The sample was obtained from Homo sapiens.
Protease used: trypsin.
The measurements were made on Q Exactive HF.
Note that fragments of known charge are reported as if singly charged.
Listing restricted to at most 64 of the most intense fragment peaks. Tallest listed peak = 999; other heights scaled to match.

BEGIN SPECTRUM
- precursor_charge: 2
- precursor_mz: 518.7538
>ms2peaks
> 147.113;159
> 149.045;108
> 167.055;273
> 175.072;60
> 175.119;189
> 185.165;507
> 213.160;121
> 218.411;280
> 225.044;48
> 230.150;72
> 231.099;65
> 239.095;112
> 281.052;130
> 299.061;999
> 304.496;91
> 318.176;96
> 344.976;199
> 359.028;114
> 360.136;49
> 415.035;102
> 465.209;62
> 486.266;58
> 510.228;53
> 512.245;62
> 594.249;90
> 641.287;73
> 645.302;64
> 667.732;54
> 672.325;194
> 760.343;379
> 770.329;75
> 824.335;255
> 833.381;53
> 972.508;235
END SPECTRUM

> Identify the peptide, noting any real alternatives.
VITEEM[Oxidation]NGK (0.99)

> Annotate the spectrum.
185.165 = a2, 760.343 = y7-CH4SO, 824.335 = y7, 147.113 = y1, 213.160 = b2, 318.176 = y3, 594.249 = y5, 465.209 = y4, 833.381 = b7